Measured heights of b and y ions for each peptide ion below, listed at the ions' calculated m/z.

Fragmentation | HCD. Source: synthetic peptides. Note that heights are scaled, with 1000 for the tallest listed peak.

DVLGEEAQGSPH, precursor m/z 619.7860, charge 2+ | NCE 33
* 156.077 -> 630 <y1>
* 215.103 -> 960 <b2>
* 253.130 -> 1000 <y2>
* 328.187 -> 130 <b3>
* 340.162 -> 130 <y3>
* 385.208 -> 90 <b4>
* 397.183 -> 410 <y4>
* 427.686 -> 20 <y8^2+>
* 456.196 -> 10 <y9^2+>
* 512.738 -> 120 <y10^2+>
* 514.251 -> 40 <b5>
* 525.242 -> 150 <y5>
* 596.279 -> 320 <y6>
* 643.293 -> 20 <b6>
* 714.330 -> 20 <b7>
* 725.321 -> 280 <y7>
* 854.364 -> 130 <y8>
* 911.385 -> 700 <y9>
* 1024.469 -> 200 <y10>

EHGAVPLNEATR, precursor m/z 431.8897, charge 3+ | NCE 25
* 175.119 -> 60 <y1>
* 247.622 -> 10 <b5^2+>
* 267.109 -> 40 <b2>
* 276.167 -> 100 <y2>
* 295.648 -> 60 <y5^2+>
* 296.148 -> 520 <b6^2+>
* 324.130 -> 20 <b3>
* 347.204 -> 310 <y3>
* 352.690 -> 20 <b7^2+>
* 395.167 -> 120 <b4>
* 400.717 -> 130 <y7^2+>
* 409.711 -> 20 <b8^2+>
* 474.233 -> 20 <b9^2+>
* 476.246 -> 270 <y4>
* 494.236 -> 1000 <b5>
* 590.289 -> 900 <y5>
* 591.289 -> 400 <b6>
* 703.373 -> 80 <y6>
* 704.373 -> 160 <b7>
* 800.426 -> 20 <y7>
* 818.416 -> 40 <b8>

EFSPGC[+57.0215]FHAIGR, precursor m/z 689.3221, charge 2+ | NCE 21
* 175.119 -> 10 <y1>
* 232.140 -> 120 <y2>
* 277.118 -> 80 <b2>
* 345.224 -> 70 <y3>
* 364.150 -> 70 <b3>
* 416.262 -> 100 <y4>
* 507.751 -> 1000 <y9^2+>
* 551.267 -> 720 <y10^2+>
* 553.320 -> 100 <y5>
* 624.801 -> 90 <y11^2+>
* 700.389 -> 70 <y6>
* 917.441 -> 30 <y8>
* 962.383 -> 50 <b8>
* 1014.494 -> 360 <y9>
* 1033.420 -> 20 <b9>
* 1101.526 -> 110 <y10>
* 1146.504 -> 70 <b10>